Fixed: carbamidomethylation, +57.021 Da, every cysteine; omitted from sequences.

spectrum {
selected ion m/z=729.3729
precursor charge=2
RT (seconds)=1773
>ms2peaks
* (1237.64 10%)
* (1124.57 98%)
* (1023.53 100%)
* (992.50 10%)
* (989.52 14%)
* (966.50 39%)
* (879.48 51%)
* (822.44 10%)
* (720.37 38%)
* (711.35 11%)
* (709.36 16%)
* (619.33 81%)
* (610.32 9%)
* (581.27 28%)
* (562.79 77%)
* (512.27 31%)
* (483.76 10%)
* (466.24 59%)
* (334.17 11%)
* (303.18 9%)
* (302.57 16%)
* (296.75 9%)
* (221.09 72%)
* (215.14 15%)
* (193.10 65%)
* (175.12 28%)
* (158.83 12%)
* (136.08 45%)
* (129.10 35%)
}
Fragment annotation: 175.12 y1 | 303.18 y2 | 466.24 y3 | 581.27 y4 | 709.36 y5 | 822.44 y6 | 879.48 y7 | 966.50 y8 | 483.76 y8²⁺ | 1023.53 y9 | 512.27 y9²⁺ | 1124.57 y10 | 562.79 y10²⁺ | 1237.64 y11 | 619.33 y11²⁺ | 221.09 b2 | 334.17 b3 | 992.50 b10 | 610.32 y11-H2O²⁺ | 193.10 a2 | 720.37 precursor-H2O²⁺ | 215.14 internal-LT | 136.08 imm(Y)
Candidates:
1) GYLTGSGLKDYQR (confidence 99%)
PTMs: none
Chemical formula: C64H100N18O21
Calculated monoisotopic mass: 1456.7310 Da
Share of listed intensity explained: 90%
Bonds covered: 11 of 12
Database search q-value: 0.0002
Source protein: Phosphoribosylaminoimidazole-succinocarboxamide synthase (purC, Q0RB96)
Location: 115-127
Organism: Frankia alni
Measured neutral mass: 1456.731 Da

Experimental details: The analysed material came from Frankia alni. Experimental condition: strain: ACN14a. The proteins underwent trypsin digestion. Spectra were acquired on Q Exactive HF.